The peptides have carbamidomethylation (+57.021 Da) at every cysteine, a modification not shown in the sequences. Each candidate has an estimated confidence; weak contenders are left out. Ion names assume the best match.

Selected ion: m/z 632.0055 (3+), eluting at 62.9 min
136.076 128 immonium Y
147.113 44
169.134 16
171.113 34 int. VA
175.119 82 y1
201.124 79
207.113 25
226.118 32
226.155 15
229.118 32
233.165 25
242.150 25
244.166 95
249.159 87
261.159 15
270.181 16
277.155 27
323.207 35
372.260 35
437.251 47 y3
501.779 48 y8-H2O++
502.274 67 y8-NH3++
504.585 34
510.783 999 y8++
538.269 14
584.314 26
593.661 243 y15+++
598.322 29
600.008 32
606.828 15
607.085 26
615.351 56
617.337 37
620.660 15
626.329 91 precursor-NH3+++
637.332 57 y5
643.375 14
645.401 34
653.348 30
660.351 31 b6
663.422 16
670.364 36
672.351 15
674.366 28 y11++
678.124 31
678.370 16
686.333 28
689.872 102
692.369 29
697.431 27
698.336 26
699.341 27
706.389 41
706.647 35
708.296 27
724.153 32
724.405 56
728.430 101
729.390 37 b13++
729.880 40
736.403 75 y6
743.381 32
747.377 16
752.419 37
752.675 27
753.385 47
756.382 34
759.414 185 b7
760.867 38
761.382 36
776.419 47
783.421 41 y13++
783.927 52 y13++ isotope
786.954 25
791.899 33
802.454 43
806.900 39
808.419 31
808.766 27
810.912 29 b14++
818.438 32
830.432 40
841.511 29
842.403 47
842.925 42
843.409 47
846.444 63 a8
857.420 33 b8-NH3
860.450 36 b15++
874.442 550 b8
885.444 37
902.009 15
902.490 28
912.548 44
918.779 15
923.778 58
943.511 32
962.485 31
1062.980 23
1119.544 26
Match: N[Deamidated]GRFALVDQRVAEYVR (prob. 99%)
Modified residues: deamidation on N1 | Calculated mass: 1892.9857 Da | Intensity explained: 52% | Cleavages seen: 11 of 15 | Protein: Pogo transposable element with KRAB domain (POGK, Q9P215) | Precursor neutral mass: 1892.995 Da

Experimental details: Organism: Homo sapiens. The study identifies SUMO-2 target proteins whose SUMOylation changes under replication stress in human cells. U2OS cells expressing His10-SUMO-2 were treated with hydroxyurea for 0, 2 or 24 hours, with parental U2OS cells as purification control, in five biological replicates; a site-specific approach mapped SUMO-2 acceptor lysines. Experimental condition: strain: U2OS; treatment: hydroxyurea; time: 24 h; extract: His10-SUMO-2 conjugate purification (denaturing). enzyme=trypsin. Fragmentation = HCD.